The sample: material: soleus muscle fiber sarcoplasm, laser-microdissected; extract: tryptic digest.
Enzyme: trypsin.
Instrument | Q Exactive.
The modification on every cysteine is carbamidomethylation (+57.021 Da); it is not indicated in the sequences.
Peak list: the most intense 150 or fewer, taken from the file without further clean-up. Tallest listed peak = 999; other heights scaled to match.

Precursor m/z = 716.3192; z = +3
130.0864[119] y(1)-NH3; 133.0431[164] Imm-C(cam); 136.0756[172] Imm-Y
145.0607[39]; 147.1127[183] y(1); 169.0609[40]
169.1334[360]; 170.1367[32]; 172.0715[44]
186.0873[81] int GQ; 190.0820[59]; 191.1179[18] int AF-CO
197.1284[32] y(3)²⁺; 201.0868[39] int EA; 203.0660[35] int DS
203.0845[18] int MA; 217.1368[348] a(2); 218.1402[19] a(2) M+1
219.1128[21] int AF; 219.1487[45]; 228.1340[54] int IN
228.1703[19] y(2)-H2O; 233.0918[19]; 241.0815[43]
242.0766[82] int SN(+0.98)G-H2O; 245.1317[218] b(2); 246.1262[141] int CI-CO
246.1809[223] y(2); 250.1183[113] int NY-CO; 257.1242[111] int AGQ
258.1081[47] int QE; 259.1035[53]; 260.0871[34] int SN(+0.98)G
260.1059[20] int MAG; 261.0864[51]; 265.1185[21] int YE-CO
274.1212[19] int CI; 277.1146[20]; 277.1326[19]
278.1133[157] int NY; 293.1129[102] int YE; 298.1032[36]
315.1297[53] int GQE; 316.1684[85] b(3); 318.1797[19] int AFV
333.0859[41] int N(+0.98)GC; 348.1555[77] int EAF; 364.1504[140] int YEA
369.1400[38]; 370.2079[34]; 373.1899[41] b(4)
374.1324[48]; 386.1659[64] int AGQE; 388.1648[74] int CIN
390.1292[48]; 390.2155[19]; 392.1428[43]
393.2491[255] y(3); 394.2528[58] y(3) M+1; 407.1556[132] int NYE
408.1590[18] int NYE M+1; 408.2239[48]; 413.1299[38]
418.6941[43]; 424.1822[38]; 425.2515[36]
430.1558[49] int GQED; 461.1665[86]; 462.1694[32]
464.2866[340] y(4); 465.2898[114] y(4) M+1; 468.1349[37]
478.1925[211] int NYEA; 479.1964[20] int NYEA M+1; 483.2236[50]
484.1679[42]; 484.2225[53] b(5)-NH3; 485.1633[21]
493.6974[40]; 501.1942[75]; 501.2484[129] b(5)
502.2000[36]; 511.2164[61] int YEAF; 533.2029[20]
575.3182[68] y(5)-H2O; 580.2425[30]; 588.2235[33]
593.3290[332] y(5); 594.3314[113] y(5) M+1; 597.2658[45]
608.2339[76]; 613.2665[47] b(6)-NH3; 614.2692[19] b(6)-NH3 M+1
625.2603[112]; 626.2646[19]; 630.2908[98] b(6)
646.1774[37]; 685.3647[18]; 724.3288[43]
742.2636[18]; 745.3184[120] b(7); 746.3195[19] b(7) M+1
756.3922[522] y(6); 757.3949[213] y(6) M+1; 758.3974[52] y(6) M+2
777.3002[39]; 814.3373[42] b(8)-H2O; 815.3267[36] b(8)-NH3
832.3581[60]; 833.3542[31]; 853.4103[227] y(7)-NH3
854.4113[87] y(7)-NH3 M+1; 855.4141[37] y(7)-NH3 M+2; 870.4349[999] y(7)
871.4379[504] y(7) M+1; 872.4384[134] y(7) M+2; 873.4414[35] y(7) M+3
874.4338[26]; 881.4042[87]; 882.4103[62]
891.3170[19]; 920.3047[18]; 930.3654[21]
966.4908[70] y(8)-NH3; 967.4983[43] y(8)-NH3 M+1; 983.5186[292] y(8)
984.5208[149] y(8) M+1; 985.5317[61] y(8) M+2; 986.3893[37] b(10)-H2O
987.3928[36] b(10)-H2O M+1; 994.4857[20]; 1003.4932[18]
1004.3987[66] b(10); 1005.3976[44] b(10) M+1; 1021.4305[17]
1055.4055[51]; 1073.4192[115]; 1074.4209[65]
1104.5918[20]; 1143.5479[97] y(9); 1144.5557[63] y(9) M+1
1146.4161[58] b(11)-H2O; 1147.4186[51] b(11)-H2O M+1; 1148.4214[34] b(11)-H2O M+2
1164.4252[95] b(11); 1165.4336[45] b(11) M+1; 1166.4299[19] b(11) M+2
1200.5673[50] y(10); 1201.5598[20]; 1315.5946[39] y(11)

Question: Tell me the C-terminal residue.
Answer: The residue is lysine (K).

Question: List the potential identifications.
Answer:
1. LMAGQEDSN(+0.98)GCINYEAFVK | 0.99